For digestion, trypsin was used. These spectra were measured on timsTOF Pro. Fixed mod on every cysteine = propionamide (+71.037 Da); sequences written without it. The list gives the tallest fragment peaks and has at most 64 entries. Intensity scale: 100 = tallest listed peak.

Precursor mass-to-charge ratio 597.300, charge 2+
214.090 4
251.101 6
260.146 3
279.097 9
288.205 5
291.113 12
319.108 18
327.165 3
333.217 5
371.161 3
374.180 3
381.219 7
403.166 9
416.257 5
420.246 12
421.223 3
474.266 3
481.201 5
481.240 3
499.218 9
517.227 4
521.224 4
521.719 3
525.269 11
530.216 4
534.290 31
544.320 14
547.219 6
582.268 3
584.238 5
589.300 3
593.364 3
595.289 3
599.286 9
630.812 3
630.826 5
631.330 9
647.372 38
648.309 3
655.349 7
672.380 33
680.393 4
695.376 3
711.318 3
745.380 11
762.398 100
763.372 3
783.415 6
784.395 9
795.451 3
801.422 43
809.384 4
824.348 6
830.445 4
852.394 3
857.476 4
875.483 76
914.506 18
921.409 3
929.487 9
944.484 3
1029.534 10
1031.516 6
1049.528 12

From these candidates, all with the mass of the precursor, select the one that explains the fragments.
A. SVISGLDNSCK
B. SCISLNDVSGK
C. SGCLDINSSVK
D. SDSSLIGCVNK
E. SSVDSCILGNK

Option C: SGCLDINSSVK.

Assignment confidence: 99%
Matched peaks: a3 = 291.113, b3 = 319.108, y3 = 333.217, internal CLD = 403.166, y4 = 420.246, y9^2 = 525.269, y5 = 534.290, b5 = 547.219, y6 = 647.372, y7-NH3 = 745.380, y7 = 762.398, y8-H2O = 857.476, y8 = 875.483, y9-H2O = 1031.516, y9 = 1049.528